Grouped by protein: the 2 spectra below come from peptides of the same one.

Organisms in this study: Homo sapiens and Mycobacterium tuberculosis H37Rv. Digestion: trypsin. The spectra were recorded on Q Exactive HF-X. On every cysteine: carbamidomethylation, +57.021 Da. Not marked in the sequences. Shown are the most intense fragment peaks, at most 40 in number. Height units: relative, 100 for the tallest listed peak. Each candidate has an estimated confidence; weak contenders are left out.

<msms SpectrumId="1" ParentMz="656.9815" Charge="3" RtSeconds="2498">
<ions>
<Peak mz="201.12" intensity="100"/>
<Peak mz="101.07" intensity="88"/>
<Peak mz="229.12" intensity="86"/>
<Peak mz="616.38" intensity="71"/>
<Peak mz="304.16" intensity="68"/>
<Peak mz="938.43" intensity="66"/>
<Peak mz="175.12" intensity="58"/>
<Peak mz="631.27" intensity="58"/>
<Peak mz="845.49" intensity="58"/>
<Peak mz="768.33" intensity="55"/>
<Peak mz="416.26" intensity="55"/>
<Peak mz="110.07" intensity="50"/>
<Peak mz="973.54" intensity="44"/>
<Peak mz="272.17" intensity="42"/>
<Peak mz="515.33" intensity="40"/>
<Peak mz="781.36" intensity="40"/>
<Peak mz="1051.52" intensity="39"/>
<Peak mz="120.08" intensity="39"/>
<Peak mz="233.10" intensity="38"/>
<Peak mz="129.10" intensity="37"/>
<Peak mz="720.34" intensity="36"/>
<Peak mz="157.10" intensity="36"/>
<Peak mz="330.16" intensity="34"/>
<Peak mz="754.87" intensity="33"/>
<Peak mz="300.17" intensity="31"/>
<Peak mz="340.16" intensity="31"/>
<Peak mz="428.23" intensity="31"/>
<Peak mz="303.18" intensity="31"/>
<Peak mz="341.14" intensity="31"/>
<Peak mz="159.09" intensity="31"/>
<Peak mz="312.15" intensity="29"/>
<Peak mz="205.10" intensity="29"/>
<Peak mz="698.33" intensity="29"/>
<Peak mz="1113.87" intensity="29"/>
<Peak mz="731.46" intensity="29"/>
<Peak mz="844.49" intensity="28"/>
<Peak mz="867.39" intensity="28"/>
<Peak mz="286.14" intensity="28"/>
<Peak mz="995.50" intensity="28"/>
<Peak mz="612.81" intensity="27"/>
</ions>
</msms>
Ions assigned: {"175.12": "y_1 +R", "304.16": "y_2 +E", "631.27": "y_5 +PDD", "768.33": "y_6 +H", "867.39": "y_7 +V", "938.43": "y_8 +A", "1051.52": "y_9 +I", "698.33": "y_13++", "754.87": "y_14++ +L", "229.12": "b_2 +VE", "330.16": "b_3 +T", "312.15": "b_3-H2O", "201.12": "a_2", "205.10": "internal TM-CO", "233.10": "internal TM", "110.07": "imm. H"}
Sequence: VETMLGDTAIAVHPDDER
Posterior probability: 0.99
Further peaks fit a co-eluting peptide: IDGTHQTLQGADLTVIGAR (3+, m/z 656.02): b_3 286.14, y_3 303.18, y_4 416.26, y_5 515.33, y_6 616.38, y_8 844.49

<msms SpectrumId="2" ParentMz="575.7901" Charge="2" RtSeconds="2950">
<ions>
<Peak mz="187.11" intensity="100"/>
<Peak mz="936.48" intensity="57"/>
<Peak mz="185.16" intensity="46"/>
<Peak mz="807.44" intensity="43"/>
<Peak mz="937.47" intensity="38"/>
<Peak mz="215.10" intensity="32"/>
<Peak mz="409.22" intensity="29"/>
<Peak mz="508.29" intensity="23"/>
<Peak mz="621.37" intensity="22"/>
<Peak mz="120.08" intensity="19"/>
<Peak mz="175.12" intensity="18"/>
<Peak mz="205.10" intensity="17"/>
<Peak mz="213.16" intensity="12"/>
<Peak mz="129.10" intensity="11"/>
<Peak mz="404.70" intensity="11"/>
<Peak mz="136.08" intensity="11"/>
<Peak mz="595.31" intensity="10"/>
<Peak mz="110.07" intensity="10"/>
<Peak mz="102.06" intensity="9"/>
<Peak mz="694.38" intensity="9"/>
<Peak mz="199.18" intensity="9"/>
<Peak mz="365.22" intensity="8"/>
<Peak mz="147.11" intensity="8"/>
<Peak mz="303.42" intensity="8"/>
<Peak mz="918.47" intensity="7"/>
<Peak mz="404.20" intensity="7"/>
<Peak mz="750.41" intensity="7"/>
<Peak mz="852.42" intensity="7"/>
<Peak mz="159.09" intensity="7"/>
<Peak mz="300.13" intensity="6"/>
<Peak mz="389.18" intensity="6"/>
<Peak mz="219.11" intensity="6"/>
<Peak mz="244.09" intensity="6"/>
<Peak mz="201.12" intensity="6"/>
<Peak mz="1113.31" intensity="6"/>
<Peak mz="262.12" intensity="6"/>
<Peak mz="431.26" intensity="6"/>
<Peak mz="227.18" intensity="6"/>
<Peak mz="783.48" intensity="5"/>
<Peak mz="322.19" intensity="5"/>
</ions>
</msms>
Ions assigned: {"175.12": "y_1 +R", "322.19": "y_2 +F", "409.22": "y_3 +S", "508.29": "y_4 +V", "621.37": "y_5 +L", "750.41": "y_6 +E", "807.44": "y_7 +G", "936.48": "y_8 +E", "215.10": "b_2 +DV", "918.47": "y_8-H2O", "187.11": "a_2", "185.16": "internal LV-CO", "213.16": "internal LV", "102.06": "imm. E", "120.08": "imm. F"}
Sequence: DVEGELVSFR
Posterior probability: 0.99

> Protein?
Valine--tRNA ligase (valS, P9WFS9, Mycobacterium tuberculosis).

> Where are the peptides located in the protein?
DVEGELVSFR (202-211), VETMLGDTAIAVHPDDER (229-246).

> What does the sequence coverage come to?
The coverage comes to 28 of 886 residues, or 3%.